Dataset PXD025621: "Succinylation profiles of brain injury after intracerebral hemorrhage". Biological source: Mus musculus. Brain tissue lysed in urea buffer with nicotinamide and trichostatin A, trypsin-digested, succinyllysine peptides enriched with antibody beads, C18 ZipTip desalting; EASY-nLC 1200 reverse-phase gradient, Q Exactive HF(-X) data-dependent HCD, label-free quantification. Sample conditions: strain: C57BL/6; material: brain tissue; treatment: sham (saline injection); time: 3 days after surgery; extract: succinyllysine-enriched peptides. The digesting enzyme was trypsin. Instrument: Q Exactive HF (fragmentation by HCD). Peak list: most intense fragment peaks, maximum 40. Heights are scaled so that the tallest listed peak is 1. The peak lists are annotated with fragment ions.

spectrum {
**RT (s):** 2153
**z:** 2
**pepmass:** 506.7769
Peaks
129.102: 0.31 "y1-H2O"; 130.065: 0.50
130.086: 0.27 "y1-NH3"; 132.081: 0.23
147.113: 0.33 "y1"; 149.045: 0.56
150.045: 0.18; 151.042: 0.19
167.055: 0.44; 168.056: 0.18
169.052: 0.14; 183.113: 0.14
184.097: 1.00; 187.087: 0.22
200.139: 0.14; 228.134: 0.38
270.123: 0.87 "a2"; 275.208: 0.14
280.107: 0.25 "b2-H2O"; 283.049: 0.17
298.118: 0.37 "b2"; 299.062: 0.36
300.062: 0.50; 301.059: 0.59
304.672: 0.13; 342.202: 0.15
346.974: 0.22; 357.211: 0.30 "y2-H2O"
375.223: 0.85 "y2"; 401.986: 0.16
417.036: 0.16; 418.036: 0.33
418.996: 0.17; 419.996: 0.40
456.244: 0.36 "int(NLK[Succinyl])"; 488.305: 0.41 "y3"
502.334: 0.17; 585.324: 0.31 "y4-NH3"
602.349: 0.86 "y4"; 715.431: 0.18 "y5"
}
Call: [Gln->pyro-Glu]-QWINLK[Succinyl]K, 0.99
Modified residues: cyclisation to pyroglutamate on the N-terminus and succinylation on K6; Molecular formula: C48H73N11O13; Monoisotopic mass: 1011.5389 Da; Precursor error: +0.3 ppm; Explained intensity: 42%; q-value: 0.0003; Protein: ERI1 exoribonuclease 3 (Eri3, Q8C460); Taxon: Mus musculus; Observed mass: 1011.539 Da